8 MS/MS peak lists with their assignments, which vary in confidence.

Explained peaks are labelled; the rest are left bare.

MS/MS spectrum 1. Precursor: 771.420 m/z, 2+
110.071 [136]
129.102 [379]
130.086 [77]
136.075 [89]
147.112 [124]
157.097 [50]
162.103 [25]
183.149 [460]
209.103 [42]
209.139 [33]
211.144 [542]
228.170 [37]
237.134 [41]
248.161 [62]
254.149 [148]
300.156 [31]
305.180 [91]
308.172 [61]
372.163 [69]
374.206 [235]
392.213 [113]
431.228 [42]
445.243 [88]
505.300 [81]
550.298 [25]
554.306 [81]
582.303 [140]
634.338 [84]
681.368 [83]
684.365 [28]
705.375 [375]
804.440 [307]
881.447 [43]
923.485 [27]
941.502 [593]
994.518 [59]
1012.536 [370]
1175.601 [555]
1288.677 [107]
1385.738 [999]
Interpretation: not identified

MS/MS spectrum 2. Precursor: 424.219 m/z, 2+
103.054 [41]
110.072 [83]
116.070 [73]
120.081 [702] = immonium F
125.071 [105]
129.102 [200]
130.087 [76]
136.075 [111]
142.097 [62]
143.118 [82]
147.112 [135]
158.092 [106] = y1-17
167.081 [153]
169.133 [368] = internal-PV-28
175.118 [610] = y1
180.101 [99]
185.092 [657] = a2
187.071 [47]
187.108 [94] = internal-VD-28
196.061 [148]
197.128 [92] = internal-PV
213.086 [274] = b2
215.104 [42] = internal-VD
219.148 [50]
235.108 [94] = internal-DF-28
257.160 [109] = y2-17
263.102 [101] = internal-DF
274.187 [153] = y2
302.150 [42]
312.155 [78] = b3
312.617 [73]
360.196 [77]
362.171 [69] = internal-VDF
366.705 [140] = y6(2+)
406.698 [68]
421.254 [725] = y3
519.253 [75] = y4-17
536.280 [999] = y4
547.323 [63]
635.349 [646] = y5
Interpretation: DPVDFVR [high]
Elemental formula: C38H58N10O12 | Bonds covered: 6 of 6 | Order taken from the database: none

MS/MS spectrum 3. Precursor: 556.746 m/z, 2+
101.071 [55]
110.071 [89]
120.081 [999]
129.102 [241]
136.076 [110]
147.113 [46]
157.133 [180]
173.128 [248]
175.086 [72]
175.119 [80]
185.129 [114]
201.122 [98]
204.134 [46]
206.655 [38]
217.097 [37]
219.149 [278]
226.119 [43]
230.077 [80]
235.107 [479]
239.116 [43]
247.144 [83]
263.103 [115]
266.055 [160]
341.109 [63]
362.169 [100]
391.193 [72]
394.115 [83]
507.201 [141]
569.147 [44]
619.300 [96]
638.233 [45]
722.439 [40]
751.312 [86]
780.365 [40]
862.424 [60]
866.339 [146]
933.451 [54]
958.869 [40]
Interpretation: unidentified

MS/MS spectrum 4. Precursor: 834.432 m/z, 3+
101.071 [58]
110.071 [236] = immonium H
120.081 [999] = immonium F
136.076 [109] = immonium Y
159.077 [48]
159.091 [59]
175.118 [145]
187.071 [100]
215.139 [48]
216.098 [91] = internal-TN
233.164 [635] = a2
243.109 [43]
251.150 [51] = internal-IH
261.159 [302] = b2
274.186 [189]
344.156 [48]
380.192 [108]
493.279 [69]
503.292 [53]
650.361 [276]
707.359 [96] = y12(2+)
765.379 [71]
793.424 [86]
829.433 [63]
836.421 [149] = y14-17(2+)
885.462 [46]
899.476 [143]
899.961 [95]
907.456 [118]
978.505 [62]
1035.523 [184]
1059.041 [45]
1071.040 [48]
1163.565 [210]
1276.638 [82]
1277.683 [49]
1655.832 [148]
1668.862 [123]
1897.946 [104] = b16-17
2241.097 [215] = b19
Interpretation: LFTNIHSFKETYNTAFTPKNK [low]

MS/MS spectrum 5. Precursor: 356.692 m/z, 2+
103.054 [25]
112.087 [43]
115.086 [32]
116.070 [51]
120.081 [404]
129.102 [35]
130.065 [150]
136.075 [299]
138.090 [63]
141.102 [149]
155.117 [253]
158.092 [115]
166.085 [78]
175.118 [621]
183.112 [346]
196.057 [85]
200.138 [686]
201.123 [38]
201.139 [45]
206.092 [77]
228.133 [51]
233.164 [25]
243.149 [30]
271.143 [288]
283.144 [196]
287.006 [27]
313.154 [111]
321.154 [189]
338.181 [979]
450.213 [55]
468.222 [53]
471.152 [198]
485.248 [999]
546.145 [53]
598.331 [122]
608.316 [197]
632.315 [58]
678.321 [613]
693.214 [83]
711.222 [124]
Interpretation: no peptide assigned

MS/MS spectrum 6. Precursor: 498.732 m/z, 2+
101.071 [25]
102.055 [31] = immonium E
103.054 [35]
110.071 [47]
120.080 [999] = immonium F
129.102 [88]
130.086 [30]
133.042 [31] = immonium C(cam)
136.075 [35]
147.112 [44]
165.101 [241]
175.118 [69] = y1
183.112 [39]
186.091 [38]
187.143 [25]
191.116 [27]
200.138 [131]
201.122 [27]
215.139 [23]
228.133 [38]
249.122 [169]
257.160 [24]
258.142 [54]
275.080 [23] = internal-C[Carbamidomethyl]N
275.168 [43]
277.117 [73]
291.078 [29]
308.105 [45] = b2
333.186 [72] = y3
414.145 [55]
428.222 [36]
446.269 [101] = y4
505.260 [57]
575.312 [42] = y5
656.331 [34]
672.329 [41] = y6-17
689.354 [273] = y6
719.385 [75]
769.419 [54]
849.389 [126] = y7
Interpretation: FC[Carbamidomethyl]NELGTR [high]
Elemental formula: C41H65N13O14S | Bonds covered: 6 of 7 | Order taken from the database: G6-T7

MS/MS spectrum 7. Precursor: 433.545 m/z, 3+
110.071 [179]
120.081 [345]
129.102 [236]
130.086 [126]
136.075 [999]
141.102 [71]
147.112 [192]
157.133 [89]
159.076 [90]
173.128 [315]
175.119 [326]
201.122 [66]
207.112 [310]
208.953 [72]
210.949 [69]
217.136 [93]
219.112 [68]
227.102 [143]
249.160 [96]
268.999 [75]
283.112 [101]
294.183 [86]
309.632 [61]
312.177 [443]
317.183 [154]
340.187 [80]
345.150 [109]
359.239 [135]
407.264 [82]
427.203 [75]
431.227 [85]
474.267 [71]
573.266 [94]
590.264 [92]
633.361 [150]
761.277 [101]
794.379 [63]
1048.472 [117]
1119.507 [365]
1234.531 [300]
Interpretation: not identified

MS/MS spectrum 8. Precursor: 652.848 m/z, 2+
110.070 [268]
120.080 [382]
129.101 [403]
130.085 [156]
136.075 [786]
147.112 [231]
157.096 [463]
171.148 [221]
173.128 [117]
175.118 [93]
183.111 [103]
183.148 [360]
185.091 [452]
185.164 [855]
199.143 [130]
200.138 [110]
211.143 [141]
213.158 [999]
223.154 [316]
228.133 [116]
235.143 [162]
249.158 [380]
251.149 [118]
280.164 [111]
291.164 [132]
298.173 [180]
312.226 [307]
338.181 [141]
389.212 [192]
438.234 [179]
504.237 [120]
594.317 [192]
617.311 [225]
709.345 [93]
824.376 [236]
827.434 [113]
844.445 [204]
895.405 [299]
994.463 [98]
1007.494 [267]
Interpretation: no confident match

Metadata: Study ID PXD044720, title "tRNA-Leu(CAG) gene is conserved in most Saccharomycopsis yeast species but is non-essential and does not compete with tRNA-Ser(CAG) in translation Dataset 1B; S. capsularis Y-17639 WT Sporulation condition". The biological material was derived from Saccharomycopsis capsularis. The digesting enzyme was trypsin. MS used: Q Exactive. Fragments with a clear isotope pattern were recalculated as singly charged ions.